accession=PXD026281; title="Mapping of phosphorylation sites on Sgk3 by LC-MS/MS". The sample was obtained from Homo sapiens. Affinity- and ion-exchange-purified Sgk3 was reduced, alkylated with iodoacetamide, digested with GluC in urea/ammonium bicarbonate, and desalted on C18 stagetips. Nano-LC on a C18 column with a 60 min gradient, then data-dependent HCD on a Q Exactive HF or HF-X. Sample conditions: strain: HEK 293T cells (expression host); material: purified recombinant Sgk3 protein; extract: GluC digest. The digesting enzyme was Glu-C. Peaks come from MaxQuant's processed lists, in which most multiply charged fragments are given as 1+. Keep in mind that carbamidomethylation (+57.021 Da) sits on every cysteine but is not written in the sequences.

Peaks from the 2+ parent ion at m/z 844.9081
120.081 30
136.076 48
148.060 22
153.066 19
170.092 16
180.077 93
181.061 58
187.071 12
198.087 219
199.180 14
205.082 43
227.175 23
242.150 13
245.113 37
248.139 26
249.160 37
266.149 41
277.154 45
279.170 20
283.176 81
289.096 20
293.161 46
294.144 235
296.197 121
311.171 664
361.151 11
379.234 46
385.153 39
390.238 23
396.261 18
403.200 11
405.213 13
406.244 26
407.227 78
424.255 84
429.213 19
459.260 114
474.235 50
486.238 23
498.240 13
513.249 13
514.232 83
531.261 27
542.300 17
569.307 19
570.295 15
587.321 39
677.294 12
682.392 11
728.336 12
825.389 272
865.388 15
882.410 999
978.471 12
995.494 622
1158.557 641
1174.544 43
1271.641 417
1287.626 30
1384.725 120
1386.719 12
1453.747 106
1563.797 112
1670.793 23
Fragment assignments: no ion series assigned
Ranking: unidentified
Precursor neutral mass: 1687.802 Da